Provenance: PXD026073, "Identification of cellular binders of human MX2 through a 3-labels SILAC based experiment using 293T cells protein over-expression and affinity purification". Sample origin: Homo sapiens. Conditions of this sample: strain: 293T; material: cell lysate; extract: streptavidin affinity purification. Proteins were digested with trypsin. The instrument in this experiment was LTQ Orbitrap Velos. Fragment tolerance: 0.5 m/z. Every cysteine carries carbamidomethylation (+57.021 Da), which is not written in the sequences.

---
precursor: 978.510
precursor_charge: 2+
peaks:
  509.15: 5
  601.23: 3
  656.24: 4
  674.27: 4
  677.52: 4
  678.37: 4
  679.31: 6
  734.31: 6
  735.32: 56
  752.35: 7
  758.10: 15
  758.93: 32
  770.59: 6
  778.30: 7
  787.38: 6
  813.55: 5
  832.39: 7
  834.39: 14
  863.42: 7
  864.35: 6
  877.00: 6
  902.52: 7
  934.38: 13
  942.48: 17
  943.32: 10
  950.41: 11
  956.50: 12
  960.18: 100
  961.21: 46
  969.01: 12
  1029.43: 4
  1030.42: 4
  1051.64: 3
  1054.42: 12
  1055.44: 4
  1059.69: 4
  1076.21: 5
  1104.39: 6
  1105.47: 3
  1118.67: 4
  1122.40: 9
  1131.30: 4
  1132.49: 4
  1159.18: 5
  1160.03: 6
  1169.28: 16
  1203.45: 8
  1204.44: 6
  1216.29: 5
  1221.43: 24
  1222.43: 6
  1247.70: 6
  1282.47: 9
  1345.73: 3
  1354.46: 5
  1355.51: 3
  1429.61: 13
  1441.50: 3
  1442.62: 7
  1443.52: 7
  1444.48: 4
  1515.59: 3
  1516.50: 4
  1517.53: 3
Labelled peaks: 735.32 [y6]; 834.39 [y7]; 1054.42 [y9]; 1169.28 [y10]; 1282.47 [y11]; 1429.61 [y12]; 674.27 [b6]; 787.38 [b7]; 1122.40 [b10]; 1221.43 [b11]; 509.15 [b5-H2O]; 656.24 [b6-H2O]; 1104.39 [b10-H2O]; 1203.45 [b11-H2O]; 1055.44 [y9 isotope]; 1222.43 [b11 isotope]
Ranked matches:
1) EGINIFLDGYVPTENLR(+6.02) [very likely]
Mods: a heavy SILAC label on R17 | Explained intensity: 30% | Backbone bonds with an ion: 6 of 16 | Taxon: Homo sapiens | Precursor neutral mass: 1955.005 Da | Stretches of unproven order: E1-I5, G9-Y10, P12-R17